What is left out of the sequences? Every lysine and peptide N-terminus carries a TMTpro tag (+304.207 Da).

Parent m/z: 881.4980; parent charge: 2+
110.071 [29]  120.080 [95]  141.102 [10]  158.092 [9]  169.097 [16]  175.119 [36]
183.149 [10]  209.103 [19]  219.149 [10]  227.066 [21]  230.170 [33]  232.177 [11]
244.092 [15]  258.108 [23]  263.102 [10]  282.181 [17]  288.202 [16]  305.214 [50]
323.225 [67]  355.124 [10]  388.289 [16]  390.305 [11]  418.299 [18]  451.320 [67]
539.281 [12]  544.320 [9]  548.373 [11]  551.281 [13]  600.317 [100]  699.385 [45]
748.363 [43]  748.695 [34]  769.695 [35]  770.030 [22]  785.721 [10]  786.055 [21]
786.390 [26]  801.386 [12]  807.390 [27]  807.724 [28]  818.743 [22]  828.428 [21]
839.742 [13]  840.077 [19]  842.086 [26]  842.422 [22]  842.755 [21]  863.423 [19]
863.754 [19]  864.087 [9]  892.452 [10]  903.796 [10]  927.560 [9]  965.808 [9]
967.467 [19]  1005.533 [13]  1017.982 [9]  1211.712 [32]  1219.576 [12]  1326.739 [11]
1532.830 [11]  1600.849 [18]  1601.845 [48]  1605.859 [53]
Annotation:
tag ion 305.214
y1 175.119
y11 1211.712
y2 288.202
b2 551.281
b7 1005.533
y12 1326.739
b6 892.452
y8 927.560
y1-NH3 158.092
First choice: MDQGVGLVLQELR
How sure: probable, 90%
PTMs: only the fixed ones
Elemental formula: C70[13C]7H133N19[15N]2O23S
Monoisotopic mass: 1760.9779 Da
Precursor error: +2.0 ppm
Explained intensity: 13%
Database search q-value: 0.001
Protein: N-sulfoglucosamine sulfohydrolase (Sgsh, Q9JHK6)
Protein's organism: Mus musculus
Precursor neutral mass: 1760.981 Da

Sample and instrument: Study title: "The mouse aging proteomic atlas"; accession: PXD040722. Sample source (organism): Mus musculus. Conditions of this sample: strain: C57BL/6J; genotype: wild type; mixed in run: ages 6, 15, 24 and 30 months. The digest was prepared with trypsin. Mass spectrometer used: Orbitrap Fusion Lumos.